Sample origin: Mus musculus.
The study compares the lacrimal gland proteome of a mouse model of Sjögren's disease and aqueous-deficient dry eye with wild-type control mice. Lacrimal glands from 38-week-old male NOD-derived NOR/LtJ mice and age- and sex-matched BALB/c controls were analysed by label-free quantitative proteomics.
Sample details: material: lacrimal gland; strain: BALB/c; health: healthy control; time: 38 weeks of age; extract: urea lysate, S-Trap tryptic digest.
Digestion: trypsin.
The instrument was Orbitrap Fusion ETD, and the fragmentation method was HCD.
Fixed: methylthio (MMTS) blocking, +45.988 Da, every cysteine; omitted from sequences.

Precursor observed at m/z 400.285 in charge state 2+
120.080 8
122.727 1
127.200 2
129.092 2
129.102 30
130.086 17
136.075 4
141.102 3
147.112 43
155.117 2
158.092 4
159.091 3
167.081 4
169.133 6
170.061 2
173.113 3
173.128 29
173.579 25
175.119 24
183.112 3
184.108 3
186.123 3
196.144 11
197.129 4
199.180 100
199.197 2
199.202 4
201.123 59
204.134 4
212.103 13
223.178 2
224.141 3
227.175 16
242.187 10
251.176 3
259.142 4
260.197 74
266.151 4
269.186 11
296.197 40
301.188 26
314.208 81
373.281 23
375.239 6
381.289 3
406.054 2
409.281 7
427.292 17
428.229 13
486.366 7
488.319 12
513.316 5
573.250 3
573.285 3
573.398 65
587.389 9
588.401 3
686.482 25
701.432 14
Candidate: ILSILLK
Match confidence: doubtful
Could also be: IISLLLK - doubtful; ILSLLIK - doubtful; ILSLLLK - doubtful
The sequence fits with Ile and with Leu.
Labelled peaks (best match): 199.180 [a2], 314.208 [b3], 260.197 [y2], 573.398 [y5], 201.123 [int. LS], 147.112 [y1], 296.197 [b3-H2O], 129.102 [y1-H2O], 173.128 [int. LS-CO], 686.482 [y6], 373.281 [y3], 130.086 [y1-NH3], 427.292 [b4], 227.175 [b2], 242.187 [y2-H2O], 486.366 [y4], 409.281 [b4-H2O], 183.112 [int. LS-H2O]